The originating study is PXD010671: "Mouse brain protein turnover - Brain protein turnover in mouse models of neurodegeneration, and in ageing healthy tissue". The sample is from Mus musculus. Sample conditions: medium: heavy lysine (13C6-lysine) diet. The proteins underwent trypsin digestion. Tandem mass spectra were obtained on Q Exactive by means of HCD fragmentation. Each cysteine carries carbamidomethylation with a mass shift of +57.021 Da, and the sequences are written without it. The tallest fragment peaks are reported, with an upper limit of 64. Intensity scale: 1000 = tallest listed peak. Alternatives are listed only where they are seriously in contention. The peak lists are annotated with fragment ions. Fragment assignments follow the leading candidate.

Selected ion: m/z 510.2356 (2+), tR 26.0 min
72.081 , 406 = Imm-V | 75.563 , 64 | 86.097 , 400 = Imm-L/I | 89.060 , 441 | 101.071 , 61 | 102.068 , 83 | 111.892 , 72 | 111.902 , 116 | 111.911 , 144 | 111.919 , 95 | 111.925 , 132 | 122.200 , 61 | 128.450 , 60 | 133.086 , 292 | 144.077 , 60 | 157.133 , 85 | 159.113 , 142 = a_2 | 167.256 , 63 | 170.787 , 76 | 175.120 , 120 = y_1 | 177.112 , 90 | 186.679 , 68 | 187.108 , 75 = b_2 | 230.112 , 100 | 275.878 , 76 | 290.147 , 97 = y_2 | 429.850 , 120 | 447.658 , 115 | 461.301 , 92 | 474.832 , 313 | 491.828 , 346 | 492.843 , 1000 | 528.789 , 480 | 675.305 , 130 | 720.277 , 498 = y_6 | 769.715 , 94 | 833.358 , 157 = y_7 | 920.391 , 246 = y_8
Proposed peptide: VSLAEDDDR, 99%
Mods: none; Formula: C40H66N12O19; Error: -0.1 ppm; Explained intensity: 30%; Cleavages seen: 5 of 8; Observed mass: 1018.457 Da